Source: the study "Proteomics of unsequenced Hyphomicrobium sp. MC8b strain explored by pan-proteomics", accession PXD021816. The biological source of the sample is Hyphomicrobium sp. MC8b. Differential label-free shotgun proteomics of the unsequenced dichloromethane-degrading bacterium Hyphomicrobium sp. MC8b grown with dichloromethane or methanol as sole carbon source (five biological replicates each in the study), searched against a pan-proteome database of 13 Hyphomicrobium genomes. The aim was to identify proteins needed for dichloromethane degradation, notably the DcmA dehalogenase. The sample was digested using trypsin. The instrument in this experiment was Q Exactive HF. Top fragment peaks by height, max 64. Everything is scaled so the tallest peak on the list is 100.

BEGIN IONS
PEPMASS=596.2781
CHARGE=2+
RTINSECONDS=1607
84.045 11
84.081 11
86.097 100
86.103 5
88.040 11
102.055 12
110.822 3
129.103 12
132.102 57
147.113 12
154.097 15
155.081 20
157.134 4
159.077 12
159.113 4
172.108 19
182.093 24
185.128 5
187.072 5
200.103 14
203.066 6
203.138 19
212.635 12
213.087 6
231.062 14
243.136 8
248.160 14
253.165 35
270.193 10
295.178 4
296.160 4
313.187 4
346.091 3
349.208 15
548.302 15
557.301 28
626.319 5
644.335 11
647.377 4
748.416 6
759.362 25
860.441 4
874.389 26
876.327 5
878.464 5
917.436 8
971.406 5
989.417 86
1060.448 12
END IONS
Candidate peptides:
#1 IRTGESDDDAL, confident
Formula: C47H78N14O22
Calculated monoisotopic mass: 1190.5415 Da
Precursor error: +0.1 ppm
Backbone bonds with an ion: 7 of 10
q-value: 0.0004
Protein: Nitrogen regulatory protein P-II (SAMN04488557_3300, A0A1I7NSQ5)
Location: 102-112
Precursor neutral mass: 1190.542 Da
Peak assignments:
y1: 132.102
y2: 203.138
b2: 270.193
b5: 557.301
b6: 644.335
b7: 759.362
b8: 874.389
b9: 989.417
b10: 1060.448
y2-18: 185.128
b2-17: 253.165
b6-18: 626.319
b9-18: 971.406
internal TG: 159.077
internal GE: 187.072
internal SD: 203.066
internal DD: 231.062
immonium E-18: 84.045
immonium L/I: 86.097
immonium D: 88.040
immonium E: 102.055
Looks chimeric with: QALETVGAATTK, charge 2, m/z 595.32; its peaks: y1 147.113, b2 200.103, y2 248.160, b3 313.187, y3 349.208, y6 548.302, y8 748.416